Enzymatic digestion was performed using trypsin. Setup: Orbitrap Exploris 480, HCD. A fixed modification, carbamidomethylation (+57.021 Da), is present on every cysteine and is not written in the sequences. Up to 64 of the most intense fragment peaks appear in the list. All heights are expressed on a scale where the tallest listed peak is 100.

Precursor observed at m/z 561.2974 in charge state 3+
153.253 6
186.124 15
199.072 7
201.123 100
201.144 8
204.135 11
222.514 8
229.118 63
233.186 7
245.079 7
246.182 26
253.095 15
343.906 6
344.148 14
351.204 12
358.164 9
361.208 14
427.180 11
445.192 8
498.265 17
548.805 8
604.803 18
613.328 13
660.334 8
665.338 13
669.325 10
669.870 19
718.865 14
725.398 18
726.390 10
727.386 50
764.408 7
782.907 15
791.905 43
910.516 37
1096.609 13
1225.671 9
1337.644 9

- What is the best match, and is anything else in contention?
  VEDLESVGKGAVHDVK [very strong, 99%]

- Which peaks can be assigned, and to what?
  246.182: y2
361.208: y3
498.265: y4
725.398: y7
910.516: y9
1096.609: y11
548.805: y11²⁺
1225.671: y12
613.328: y12²⁺
669.870: y13²⁺
727.386: y14²⁺
791.905: y15²⁺
229.118: b2
344.148: b3
718.865: b14²⁺
782.907: y15-H2O²⁺
201.123: a2
186.124: int. GK
245.079: int. ED
253.095: int. HD
358.164: int. EDL
445.192: int. DLES

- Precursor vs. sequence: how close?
  From the calculated m/z, 561.2967, an error of +1.3 ppm follows.

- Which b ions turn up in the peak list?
  b2, b3 and b14.